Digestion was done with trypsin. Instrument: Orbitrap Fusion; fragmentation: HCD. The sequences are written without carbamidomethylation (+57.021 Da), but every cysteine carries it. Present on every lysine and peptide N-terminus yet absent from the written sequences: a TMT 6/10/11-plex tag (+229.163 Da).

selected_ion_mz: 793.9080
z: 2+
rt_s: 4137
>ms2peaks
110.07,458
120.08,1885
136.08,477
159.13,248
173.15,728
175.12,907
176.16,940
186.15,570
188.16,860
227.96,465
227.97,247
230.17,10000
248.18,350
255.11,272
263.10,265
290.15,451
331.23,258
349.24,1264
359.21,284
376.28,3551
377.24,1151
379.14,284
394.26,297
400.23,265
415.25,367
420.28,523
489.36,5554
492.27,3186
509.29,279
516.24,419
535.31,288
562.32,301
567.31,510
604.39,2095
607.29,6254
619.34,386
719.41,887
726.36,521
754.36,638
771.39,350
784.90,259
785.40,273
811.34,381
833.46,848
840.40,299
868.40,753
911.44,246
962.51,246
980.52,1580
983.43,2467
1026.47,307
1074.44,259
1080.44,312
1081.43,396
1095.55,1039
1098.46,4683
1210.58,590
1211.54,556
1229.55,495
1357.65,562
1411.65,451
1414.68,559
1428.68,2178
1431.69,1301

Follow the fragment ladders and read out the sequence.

The uncharged mass of the precursor at m/z 793.9080 (2+) is 1585.801 Da.

y series, reading in from the C-terminus, initial value water plus a proton (19.018):
y1 376.28: +357.26 = K(+229.16)
y2 489.36: +113.08 = L/I
y3 604.39: +115.03 = D
y4 719.41: +115.02 = D
y5 833.46: +114.05 = N
y6 980.52: +147.06 = F
y7 1095.55: +115.03 = D
y8 1210.58: +115.03 = D
Between the last y ion and the whole peptide (MH+): 376.23 = F with the terminal +229.16

b fragments, read from the N-terminus, starting with one proton (1.007):
b1 377.24: +376.23 = F with the terminal +229.16
b2 492.27: +115.03 = D
b3 607.29: +115.02 = D
b4 754.36: +147.07 = F
b5 868.40: +114.04 = N
b6 983.43: +115.03 = D
b7 1098.46: +115.03 = D
b8 1211.54: +113.08 = L/I
MH+ - H2O - last b ion: 357.26 = K(+229.16)

The match is the peptide FDDFNDDLK. Its calculated mass is 1585.803 Da. Caveat: nothing in these steps tells L from I.

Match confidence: 99%
Explained peaks: 120.08 Imm-F, 230.17 intact tag, 263.10 int. DF, 349.24 a1, 376.28 y1, 377.24 b1, 489.36 y2, 492.27 b2, 604.39 y3, 607.29 b3, 719.41 y4, 726.36 a4, 754.36 b4, 784.90 precursor-H2O++, 785.40 precursor-NH3++, 833.46 y5, 840.40 a5, 868.40 b5, 962.51 y6-H2O, 980.52 y6, 983.43 b6, 1080.44 b7-H2O, 1081.43 b7-NH3, 1095.55 y7, 1098.46 b7, 1210.58 y8, 1211.54 b8